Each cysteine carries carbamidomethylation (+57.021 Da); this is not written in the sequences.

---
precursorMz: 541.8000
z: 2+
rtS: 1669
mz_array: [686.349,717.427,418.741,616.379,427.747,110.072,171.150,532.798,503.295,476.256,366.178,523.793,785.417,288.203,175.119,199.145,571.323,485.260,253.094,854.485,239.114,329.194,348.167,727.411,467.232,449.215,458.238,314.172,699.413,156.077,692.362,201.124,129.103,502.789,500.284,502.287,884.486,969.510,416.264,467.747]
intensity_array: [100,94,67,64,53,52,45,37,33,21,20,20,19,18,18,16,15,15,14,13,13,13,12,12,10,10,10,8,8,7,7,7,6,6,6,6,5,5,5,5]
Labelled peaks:
175.12  y1 +R
288.20  y2 +I
416.26  y3 +Q
503.30  y4 +S
616.38  y5 +L
717.43  y6 +T
854.49  y7 +H
427.75  y7²⁺
969.51  y8 +D
485.26  y8²⁺
366.18  b3 +LDH
699.41  y6-H2O
418.74  y7-H2O²⁺
476.26  y8-H2O²⁺
348.17  b3-H2O
449.22  b4-H2O
201.12  a2
532.80  p-H2O²⁺
239.11  internal HT
253.09  internal DH
110.07  imm H
Best match: LDHTLSQIR
Certainty: 0.99
Mods: none | Monoisotopic mass: 1081.5880 Da | Error: -2.4 ppm | Share of listed intensity explained: 65% | Backbone bonds with an ion: 8 of 8 | Protein: Protein NPAT (NPAT, Q14207) | Position in protein: 89-97 | Measured neutral mass: 1081.585 Da

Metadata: The biological source of the sample is Homo sapiens. Enzymatic digestion was performed using trypsin. Fragmentation used: HCD.